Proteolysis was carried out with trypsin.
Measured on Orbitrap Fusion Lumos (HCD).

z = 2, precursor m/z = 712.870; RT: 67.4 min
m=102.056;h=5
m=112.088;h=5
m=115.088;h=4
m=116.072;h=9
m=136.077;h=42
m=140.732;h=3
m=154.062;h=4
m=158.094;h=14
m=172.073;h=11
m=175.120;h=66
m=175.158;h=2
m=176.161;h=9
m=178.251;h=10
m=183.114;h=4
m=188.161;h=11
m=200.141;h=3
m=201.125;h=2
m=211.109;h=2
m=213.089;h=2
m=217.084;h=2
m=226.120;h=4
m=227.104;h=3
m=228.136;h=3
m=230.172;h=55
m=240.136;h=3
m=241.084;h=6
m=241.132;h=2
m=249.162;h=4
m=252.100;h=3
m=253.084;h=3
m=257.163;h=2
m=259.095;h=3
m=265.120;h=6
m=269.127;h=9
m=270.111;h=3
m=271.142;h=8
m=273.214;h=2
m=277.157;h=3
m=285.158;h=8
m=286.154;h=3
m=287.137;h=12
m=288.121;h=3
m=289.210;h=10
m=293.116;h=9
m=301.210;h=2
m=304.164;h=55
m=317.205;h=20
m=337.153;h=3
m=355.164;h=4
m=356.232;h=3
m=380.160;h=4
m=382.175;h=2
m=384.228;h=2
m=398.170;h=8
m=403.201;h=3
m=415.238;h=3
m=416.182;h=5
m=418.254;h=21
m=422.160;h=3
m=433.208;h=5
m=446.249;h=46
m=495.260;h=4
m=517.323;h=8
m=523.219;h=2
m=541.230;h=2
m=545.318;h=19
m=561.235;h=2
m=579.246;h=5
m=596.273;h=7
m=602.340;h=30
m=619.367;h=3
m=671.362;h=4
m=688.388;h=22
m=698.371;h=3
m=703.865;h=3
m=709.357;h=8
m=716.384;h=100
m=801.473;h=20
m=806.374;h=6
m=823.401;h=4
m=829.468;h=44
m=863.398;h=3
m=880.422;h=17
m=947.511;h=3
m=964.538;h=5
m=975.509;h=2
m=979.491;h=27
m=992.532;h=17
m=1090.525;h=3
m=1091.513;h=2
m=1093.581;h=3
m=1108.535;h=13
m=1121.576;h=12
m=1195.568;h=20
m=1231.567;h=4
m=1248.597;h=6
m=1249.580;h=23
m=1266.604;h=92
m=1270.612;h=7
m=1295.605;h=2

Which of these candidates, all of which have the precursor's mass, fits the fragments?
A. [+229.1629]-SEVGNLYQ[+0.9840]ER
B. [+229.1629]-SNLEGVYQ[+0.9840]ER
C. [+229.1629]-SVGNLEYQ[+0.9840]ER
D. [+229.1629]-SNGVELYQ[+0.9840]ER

A, peptide [+229.1629]-SEVGNLYQ[+0.9840]ER.

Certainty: 99%
Marked peaks: 175.120 y1, 304.164 y2, 433.208 y3, 596.273 y4, 709.357 y5, 823.401 y6, 880.422 y7, 979.491 y8, 1108.535 y9, 317.205 b1, 446.249 b2, 545.318 b3, 602.340 b4, 716.384 b5, 829.468 b6, 992.532 b7, 1121.576 b8, 158.094 y1-NH3, 286.154 y2-H2O, 287.137 y2-NH3, 416.182 y3-NH3, 579.246 y4-NH3, 806.374 y6-NH3, 403.201 y6-H2O²⁺, 863.398 y7-NH3, 1090.525 y9-H2O, 1091.513 y9-NH3, 698.371 b5-H2O, 975.509 b7-NH3, 289.210 a1, 418.254 a2, 517.323 a3, 688.388 a5, 801.473 a6, 964.538 a7, 1093.581 a8, 703.865 p-H2O²⁺, 172.073 int(GN), 200.141 int(NL-CO), 228.136 int(NL), 241.084 int(Q[+0.9840]E-H2O), 249.162 int(LY-CO), 259.095 int(Q[+0.9840]E), 265.120 int(YQ[+0.9840]-CO), 271.142 int(VGN), 277.157 int(LY), 285.158 int(GNL), 293.116 int(YQ[+0.9840]), 384.228 int(VGNL), 422.160 int(YQ[+0.9840]E), 102.056 immonium E, 112.088 immonium R-NH3, 136.077 immonium Y, 230.172 tag ion